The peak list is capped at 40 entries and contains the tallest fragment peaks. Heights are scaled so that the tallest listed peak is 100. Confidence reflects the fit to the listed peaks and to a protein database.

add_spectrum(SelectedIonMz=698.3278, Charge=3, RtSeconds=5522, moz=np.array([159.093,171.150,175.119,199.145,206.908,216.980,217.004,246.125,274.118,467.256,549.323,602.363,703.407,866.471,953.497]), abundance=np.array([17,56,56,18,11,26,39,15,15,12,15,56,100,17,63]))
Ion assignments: y1 +R 175.119, y5 602.363, y6 +T 703.407, y7 +Y 866.471, y8 +S 953.497, b2 +VV 199.145, a2 171.150, int(SW-CO) 246.125, int(SW) 274.118, immonium W 159.093
Putative peptide: VVSWYDNEM[+15.9949]SYTSQLVR
Est. probability: 90%
Mods: oxidation on M9; Elemental formula: C92H137N23O31S; Calculated mass: 2091.9572 Da; Precursor error: +2.1 ppm; Backbone bonds with an ion: 6 of 16; Taxon: Streptococcus mutans; Residues the ladder does not order: S3-M9, S13-V16

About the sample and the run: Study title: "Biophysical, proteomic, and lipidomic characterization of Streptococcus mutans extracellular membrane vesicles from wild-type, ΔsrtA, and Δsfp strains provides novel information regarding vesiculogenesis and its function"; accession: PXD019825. Biological source: Streptococcus mutans serotype C. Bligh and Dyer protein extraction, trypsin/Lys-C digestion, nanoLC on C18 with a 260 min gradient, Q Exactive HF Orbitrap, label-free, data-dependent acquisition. Experimental condition: material: cytoplasmic membrane; medium: Terleckyj defined medium; genotype: sfp deletion. The peptides come from proteins digested with trypsin. Acquisition was done on Q Exactive HF.